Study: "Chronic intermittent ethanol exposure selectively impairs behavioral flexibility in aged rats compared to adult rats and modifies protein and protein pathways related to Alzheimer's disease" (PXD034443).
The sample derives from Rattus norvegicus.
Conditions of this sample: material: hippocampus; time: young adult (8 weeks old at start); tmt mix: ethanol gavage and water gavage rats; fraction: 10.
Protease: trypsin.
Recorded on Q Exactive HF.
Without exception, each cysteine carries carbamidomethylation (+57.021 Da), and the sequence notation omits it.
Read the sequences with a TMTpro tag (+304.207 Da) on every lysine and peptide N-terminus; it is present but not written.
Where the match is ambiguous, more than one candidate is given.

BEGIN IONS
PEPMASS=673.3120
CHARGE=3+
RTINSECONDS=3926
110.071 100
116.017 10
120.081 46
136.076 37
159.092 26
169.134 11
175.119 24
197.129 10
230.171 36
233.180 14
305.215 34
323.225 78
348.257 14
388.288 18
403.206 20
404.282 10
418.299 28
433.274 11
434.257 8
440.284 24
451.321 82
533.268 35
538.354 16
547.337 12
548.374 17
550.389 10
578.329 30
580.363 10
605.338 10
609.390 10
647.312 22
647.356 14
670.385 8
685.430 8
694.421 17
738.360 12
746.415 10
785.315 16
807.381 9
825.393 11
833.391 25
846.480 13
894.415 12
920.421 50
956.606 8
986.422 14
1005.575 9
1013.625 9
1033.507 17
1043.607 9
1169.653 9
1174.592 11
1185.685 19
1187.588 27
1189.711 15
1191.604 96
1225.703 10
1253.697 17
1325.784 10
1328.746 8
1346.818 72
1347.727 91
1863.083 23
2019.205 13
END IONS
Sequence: LCCSCISWNPSSSR
Probability: 99%
Could also be: n/a
Matched intensity: 21%
Bond coverage: 10 of 13
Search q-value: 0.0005
Neutral mass: 2016.914 Da
Order taken from the database: P10-S13
Peak identities: 159.09 (Imm-W); 175.12 (y1); 305.22 (tag ion); 418.30 (b1); 533.27 (y5); 578.33 (b2); 647.31 (y6); 738.36 (b3); 807.38 (b4-H2O); 825.39 (b4); 833.39 (y7); 920.42 (y8); 1033.51 (y9)